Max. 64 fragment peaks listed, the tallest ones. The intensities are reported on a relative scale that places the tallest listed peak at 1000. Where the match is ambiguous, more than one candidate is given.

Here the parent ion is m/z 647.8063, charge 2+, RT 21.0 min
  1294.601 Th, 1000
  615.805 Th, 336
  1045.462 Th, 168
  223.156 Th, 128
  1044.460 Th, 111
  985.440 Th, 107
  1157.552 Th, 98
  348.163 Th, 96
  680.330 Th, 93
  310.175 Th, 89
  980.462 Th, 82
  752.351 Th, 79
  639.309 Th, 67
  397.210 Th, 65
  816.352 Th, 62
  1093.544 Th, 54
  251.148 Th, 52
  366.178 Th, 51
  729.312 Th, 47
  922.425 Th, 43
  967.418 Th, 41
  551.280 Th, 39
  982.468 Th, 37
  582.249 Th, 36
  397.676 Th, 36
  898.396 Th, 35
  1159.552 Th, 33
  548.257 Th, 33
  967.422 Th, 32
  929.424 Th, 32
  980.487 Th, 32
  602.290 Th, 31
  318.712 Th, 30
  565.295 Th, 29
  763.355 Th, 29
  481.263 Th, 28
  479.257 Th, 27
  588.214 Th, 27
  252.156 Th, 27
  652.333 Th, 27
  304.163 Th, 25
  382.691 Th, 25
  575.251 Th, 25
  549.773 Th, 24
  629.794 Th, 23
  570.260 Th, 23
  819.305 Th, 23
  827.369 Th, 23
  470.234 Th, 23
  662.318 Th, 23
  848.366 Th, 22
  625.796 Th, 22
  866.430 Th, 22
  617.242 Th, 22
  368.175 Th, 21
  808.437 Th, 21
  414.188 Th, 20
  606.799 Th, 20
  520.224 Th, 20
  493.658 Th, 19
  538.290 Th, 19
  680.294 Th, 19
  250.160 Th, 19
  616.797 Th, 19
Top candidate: HLDLSNM(ox)ASYK
How sure: 0.99
Alternatives: none
PTMs: oxidation on M7
Theoretical neutral mass: 1293.6023 Da
Precursor mass error: -3.3 ppm
Share of listed intensity explained: 70%
Backbone bonds with an ion: 9 of 10
Taxon: Bos taurus
Precursor neutral mass: 1293.598 Da
Residues the ladder does not order: Y10-K11
Identified fragments: 223.156 [a2], 251.148 [b2], 310.175 [y2], 348.163 [b3-H2O], 366.178 [b3], 397.210 [y3], 414.188 [b7(2+)], 479.257 [b4], 551.280 [y5-CH4SO], 615.805 [prec-CH4SO(2+)], 652.333 [a6], 662.318 [b6-H2O], 680.330 [b6], 729.312 [y6], 752.351 [y7-CH4SO], 816.352 [y7], 827.369 [b7], 898.396 [b8], 929.424 [y8], 967.422 [b9-H2O], 980.462 [y9-CH4SO], 985.440 [b9], 1044.460 [y9], 1093.544 [y10-CH4SO], 1157.552 [y10], 1294.601 [prec]

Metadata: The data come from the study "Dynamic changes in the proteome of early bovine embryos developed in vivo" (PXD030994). Species: Bos taurus. Experimental condition: strain: Holstein (donor dams); material: pooled embryos; setting: developed in vivo; time: blastocyst. Cleavage enzyme: trypsin. Instrument for these spectra: timsTOF Pro.